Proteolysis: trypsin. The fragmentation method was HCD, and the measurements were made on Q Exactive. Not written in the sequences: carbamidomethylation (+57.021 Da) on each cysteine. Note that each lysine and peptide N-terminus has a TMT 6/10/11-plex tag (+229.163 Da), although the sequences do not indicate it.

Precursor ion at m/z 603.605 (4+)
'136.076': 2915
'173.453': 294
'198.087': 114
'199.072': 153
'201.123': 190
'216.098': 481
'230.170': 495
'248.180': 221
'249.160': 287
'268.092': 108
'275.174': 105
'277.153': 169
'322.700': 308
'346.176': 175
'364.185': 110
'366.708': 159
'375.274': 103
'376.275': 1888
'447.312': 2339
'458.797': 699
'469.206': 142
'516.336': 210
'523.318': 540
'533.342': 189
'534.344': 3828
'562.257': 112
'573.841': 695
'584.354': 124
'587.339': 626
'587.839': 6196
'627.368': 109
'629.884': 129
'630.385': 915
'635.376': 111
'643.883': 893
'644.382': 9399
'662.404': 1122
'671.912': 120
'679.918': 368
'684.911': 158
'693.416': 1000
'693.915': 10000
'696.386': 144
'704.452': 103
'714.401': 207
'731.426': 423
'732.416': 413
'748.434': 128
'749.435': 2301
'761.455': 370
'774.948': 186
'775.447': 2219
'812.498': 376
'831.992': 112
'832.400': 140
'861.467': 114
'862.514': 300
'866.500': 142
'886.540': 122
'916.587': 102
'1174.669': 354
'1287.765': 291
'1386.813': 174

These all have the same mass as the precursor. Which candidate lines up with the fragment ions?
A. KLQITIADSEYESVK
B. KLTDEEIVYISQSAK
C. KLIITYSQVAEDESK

B

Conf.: near certain, 99%
Peak annotations:
b8++: 693.915
b7++: 644.382
b6++: 587.839
y3+: 534.344
imm Y: 136.076
y2+: 447.312
y5+: 749.435
b9++: 775.447
y1+: 376.275
y4+: 662.404
b4++: 458.797
b5++: 523.318
cleaved tag: 230.170
internal SQ: 216.098
y5-H2O+: 731.426
b6+: 1174.669
y4-H2O++: 322.700
y6+: 862.514
b7+: 1287.765
internal YI-CO: 249.160
y3-H2O+: 516.336
internal IS: 201.123
internal YIS-H2O: 346.176
b8+: 1386.813
internal YI: 277.153
y5-NH3++: 366.708
b8-H2O++: 684.911
b11-H2O++: 866.500
internal SQ-H2O: 198.087
b10++: 831.992
b7-H2O++: 635.376
internal YIS: 364.185
b4+: 916.587